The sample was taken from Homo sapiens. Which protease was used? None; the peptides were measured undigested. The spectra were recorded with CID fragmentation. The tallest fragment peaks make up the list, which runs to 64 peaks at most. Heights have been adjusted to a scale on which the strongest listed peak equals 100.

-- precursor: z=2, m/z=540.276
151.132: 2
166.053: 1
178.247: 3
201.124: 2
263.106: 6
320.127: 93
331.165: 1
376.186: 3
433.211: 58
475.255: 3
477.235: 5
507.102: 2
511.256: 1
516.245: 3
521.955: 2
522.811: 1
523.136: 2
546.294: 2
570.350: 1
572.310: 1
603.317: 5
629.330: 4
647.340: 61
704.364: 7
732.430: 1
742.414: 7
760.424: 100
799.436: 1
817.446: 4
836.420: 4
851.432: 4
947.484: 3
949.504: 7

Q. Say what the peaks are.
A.
* 166.05 = y1 +M(ox)
* 263.11 = y2 +P
* 320.13 = y3 +G
* 433.21 = y4 +I
* 546.29 = y5 +L
* 603.32 = y6 +G
* 704.36 = y7 +T
* 851.43 = y8 +F
* 376.19 = b3 +DIF
* 477.24 = b4 +T
* 647.34 = b6 +GL
* 760.42 = b7 +I
* 817.45 = b8 +G
* 516.25 = b5-H2O
* 629.33 = b6-H2O
* 742.41 = b7-H2O
* 799.44 = b8-H2O
* 201.12 = a2
* 732.43 = a7

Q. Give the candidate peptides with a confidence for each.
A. DIFTGLIGPM(ox)
Probability correct: 0.99
Next best: n/a

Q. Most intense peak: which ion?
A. The peak at m/z 760.424 is b7: the first 7 residues (DIFTGLI), charge 1+.

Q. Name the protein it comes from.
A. Ceruloplasmin (CP, P00450), residues 548 to 557.

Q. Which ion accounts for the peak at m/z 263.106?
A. m/z 263.106 is identified as y2, representing the last 2 residues (PM), charge 1+.